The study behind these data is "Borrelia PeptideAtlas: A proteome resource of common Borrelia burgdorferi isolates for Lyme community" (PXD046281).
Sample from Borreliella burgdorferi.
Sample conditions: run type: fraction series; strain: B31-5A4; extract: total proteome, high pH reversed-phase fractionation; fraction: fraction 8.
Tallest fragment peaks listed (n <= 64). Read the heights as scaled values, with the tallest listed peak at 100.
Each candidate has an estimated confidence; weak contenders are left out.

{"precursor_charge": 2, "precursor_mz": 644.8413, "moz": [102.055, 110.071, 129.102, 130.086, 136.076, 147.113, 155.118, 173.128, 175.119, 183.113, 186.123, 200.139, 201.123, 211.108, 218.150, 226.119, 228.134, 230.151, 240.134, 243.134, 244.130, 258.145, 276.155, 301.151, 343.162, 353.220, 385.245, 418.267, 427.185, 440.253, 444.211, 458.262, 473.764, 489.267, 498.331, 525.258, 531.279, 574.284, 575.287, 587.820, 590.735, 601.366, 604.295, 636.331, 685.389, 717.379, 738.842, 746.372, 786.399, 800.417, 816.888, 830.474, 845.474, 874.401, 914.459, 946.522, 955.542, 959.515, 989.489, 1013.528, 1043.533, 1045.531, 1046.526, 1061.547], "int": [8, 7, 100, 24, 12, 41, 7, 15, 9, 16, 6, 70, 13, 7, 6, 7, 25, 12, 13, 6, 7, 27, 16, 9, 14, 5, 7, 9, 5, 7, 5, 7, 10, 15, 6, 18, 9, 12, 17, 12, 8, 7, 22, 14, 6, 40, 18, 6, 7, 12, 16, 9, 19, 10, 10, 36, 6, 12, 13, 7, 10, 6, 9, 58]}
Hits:
#1 NLN(deam)TKIDNVEK, probability 99%
Monoisotopic mass: 1287.6670 Da | Bonds covered: 10 of 10 | Order not fixed by the main ion series: none
Peak annotations:
147.113 → y_1
276.155 → y_2
489.267 → y_4
604.295 → y_5
717.379 → y_6
845.474 → y_7
946.522 → y_8
473.764 → y_8²⁺
1061.547 → y_9
531.279 → y_9²⁺
587.820 → y_10²⁺
228.134 → b_2
343.162 → b_3
444.211 → b_4
685.389 → b_6
800.417 → b_7
914.459 → b_8
1013.528 → b_9
129.102 → y_1-H2O
130.086 → y_1-NH3
258.145 → y_2-H2O
1043.533 → y_9-H2O
211.108 → b_2-NH3
427.185 → b_4-NH3
200.139 → a_2
636.331 → parent-NH3²⁺
230.151 → internal TK
458.262 → internal LN(deam)TK
102.055 → imm. E